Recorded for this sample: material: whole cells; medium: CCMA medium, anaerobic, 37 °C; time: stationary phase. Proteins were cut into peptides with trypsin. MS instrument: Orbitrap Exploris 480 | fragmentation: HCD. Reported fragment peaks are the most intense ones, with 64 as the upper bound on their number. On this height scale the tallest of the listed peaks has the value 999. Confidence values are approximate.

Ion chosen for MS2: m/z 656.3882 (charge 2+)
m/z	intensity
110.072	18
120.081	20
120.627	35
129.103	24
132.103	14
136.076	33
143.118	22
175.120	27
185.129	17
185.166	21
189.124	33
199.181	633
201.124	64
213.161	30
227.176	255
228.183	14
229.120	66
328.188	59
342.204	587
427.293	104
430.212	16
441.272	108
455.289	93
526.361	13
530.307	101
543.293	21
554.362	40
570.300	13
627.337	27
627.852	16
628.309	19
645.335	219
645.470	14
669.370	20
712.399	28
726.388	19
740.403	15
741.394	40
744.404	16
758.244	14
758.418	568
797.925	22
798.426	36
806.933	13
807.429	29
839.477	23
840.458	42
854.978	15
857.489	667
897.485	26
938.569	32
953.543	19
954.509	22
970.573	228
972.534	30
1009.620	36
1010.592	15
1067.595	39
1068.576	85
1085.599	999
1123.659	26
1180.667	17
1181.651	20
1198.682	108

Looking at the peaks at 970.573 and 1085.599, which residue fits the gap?
Taking the difference yields 115.026, in agreement with aspartate (D), residue mass 115.027.

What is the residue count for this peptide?
12 residues long.

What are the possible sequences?
IIDIVLDRANGL
Match probability: 99%

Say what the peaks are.
132.103	y(1)
185.166	IV-28 internal
189.124	y(2)
199.181	a(2)
201.124	ID-28 internal
213.161	IV internal
227.176	b(2)
229.120	ID internal
328.188	DIV internal
342.204	b(3)
427.293	a(4)
441.272	IDIV internal
455.289	b(4)
526.361	a(5)
530.307	y(5)
554.362	b(5)
628.309	y(6)-17
645.335	y(6)
740.403	y(7)-18
741.394	y(7)-17
758.418	y(7)
839.477	y(8)-18
840.458	y(8)-17
857.489	y(8)
938.569	b(8)
953.543	y(9)-17
970.573	y(9)
1067.595	y(10)-18
1068.576	y(10)-17
1085.599	y(10)
1123.659	b(10)
1180.667	b(11)
1181.651	y(11)-17
1198.682	y(11)